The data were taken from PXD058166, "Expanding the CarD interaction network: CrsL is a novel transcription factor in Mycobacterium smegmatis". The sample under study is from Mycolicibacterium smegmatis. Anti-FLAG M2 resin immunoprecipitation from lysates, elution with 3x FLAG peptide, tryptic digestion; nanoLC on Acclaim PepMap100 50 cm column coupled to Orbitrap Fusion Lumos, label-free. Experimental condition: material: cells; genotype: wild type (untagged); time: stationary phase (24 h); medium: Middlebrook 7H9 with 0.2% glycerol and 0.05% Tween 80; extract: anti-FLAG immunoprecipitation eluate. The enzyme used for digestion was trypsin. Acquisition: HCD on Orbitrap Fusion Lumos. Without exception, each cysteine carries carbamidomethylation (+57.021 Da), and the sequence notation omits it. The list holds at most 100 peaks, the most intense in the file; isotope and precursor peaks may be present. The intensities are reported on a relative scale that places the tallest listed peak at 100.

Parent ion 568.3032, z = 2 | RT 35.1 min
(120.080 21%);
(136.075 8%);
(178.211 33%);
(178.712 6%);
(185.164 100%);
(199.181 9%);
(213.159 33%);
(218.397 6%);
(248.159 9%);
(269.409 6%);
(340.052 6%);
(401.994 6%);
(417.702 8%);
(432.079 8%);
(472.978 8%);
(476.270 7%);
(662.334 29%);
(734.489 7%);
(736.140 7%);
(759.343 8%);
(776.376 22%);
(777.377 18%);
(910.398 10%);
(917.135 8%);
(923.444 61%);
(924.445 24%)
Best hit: VLFNGEDITK 99%
Error: -0.2 ppm | Bond coverage: 5 of 9 | Protein match: Urea ABC transporter, ATPase subunit UrtE (MSMEI_2903, I7G125) | Residues: 58-67 | Species: Mycolicibacterium smegmatis | Neutral mass: 1134.592 Da
Identified fragments: 248.159 is y2 +TK, 476.270 is y4 +DI, 662.334 is y6 +GE, 776.376 is y7 +N, 923.444 is y8 +F, 213.159 is b2 +VL, 759.343 is y7-17, 185.164 is a2, 120.080 is imm(F), 777.377 is y7 M+1, 924.445 is y8 M+1